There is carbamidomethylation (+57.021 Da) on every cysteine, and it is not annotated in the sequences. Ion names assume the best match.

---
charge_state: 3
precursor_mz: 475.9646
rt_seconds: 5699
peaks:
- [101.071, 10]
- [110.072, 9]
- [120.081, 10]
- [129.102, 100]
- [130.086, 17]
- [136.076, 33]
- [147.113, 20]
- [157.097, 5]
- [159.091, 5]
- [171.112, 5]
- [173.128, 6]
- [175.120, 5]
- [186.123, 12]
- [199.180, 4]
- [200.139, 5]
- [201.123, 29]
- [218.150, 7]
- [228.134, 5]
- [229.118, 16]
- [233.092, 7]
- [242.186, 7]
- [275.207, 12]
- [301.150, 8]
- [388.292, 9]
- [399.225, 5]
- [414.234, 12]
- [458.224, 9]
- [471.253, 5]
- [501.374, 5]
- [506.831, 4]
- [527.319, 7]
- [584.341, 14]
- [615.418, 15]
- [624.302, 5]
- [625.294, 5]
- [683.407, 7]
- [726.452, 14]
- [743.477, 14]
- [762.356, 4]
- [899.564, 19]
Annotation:
y_1	147.113
y_2	275.207
y_3	388.292
y_4	501.374
y_5	615.418
y_6	743.477
y_8	899.564
y_9 2+	506.831
b_2	186.123
b_3	301.150
b_4	414.234
b_5	527.319
b_6	584.341
b_7	683.407
y_1-H2O	129.102
y_1-NH3	130.086
y_6-NH3	726.452
internal DLIG	399.225
imm Q	101.071
First choice: GKDLIGVQNLLKK
Chance of being right: 0.99
Modified residues: none
Formula: C64H116N18O18
Share of listed intensity explained: 62%
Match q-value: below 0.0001
Source protein: Spectrin alpha chain, non-erythrocytic 1 (Sptan1, P16546)
Organism: Mus musculus
Measured neutral mass: 1424.872 Da
Residues whose order the peaks leave open: G1-K2

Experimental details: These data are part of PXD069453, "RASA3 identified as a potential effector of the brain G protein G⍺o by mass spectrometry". Biological source: Mus musculus. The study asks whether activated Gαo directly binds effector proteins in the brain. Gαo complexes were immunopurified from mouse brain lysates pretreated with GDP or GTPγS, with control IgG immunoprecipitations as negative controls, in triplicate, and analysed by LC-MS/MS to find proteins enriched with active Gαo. Recorded for this sample: material: whole brain lysate immunoprecipitate; treatment: anti-Gαo IP, GTPγS; dose: 100 µM nucleotide; extract: gel plug in-gel tryptic digest. Peptides were produced with trypsin as the protease. The instrument was Q Exactive Plus.